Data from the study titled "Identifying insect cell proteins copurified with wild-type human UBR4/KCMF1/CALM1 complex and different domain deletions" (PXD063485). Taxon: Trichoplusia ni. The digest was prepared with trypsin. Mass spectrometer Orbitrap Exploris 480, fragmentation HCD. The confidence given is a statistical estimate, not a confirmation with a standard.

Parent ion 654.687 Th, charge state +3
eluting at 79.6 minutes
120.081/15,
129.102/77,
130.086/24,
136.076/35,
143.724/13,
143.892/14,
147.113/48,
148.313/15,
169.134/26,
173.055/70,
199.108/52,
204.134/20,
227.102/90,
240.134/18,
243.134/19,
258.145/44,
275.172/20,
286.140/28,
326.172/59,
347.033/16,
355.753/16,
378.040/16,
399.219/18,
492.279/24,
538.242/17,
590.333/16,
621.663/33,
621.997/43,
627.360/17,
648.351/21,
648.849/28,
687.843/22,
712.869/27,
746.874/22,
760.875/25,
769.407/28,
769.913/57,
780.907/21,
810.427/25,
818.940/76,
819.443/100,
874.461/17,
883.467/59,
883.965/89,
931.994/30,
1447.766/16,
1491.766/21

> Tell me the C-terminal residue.
Lysine, written K.

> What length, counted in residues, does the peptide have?
Its length is 16 residues.

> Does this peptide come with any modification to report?
No modifications to list.

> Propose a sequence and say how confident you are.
{"VPEVIENRFQFNTLQK": "99%"}

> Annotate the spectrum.
m/z 120.081: imm(F)
m/z 129.102: y(1)-18
m/z 130.086: y(1)-17
m/z 147.113: y(1)
m/z 169.134: a(2)
m/z 258.145: y(2)-17
m/z 275.172: y(2)
m/z 326.172: b(3)
m/z 621.663: y(15)(3+)
m/z 621.997: y(15)(3+) isotope
m/z 648.351: y(10)(2+)
m/z 648.849: y(10)(2+) isotope
m/z 712.869: y(11)(2+)
m/z 769.407: y(12)(2+)
m/z 810.427: y(13)-17(2+)
m/z 818.940: y(13)(2+)
m/z 819.443: y(13)(2+) isotope
m/z 874.461: y(14)-18(2+)
m/z 883.467: y(14)(2+)
m/z 883.965: y(14)(2+) isotope
m/z 931.994: y(15)(2+)